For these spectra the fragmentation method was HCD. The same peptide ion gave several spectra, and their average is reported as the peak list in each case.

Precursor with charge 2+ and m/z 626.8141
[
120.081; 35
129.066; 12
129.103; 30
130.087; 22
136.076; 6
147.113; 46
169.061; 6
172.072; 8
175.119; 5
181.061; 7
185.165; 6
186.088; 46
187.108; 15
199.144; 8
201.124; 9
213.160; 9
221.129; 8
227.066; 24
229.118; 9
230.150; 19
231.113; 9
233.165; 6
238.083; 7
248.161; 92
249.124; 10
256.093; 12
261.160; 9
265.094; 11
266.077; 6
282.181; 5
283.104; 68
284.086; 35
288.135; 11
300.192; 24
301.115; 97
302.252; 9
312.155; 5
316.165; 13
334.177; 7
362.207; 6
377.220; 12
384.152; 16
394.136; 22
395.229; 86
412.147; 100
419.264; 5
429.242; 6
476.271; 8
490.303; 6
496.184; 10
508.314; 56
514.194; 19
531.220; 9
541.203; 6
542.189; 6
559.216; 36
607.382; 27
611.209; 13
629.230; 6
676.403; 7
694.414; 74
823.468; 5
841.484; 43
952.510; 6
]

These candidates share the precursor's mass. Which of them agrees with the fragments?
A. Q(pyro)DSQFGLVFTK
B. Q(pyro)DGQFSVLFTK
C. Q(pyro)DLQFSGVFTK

B = Q(pyro)DGQFSVLFTK.

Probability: 99%
Peak identities: 120.081 is immonium F, 129.103 is y1-H2O, 130.087 is y1-NH3, 147.113 is y1, 185.165 is internal VL-CO, 186.088 is internal GQ, 187.108 is internal SV, 213.160 is internal VL, 221.129 is internal FT-CO, 227.066 is b2, 230.150 is y2-H2O, 231.113 is internal FT-H2O, 233.165 is internal LF-CO, 248.161 is y2, 249.124 is internal FT, 256.093 is a3, 261.160 is internal LF, 266.077 is b3-H2O, 282.181 is internal SVL-H2O, 284.086 is b3, 300.192 is internal SVL, 301.115 is internal DGQ, 316.165 is internal FSV-H2O, 334.177 is internal FSV, 362.207 is internal LFT, 377.220 is y3-H2O, 384.152 is a4, 394.136 is b4-H2O, 395.229 is y3, 412.147 is b4, 476.271 is y8-H2O^2+, 490.303 is y4-H2O, 508.314 is y4, 531.220 is a5, 541.203 is b5-H2O, 542.189 is b5-NH3, 559.216 is b5, 607.382 is y5, 676.403 is y6-H2O, 694.414 is y6, 823.468 is y7-H2O, 841.484 is y7, 952.510 is y8-NH3